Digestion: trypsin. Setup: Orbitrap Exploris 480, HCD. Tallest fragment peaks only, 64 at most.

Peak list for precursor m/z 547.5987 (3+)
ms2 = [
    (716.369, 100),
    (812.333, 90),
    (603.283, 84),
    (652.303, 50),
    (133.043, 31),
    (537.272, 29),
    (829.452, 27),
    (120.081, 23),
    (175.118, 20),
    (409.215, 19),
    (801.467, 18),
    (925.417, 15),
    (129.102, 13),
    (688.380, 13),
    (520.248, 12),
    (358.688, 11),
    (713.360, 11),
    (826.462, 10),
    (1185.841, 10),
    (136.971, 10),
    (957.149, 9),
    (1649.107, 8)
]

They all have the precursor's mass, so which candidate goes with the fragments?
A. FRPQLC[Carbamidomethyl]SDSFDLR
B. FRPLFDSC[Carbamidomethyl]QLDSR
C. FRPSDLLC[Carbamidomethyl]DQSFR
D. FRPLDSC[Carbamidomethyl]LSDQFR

C, namely FRPSDLLC[Carbamidomethyl]DQSFR. b and y ions that find a matching peak: 1 for A, 1 for B, 10 for C and 5 for D.

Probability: 99%
Identified fragments: 120.081 is immonium F, 133.043 is immonium C(cam), 175.118 is y1, 358.688 is b6^2, 409.215 is y3, 520.248 is y4-NH3, 537.272 is y4, 603.283 is b5, 652.303 is y5, 716.369 is b6, 812.333 is y6, 829.452 is b7, 925.417 is y7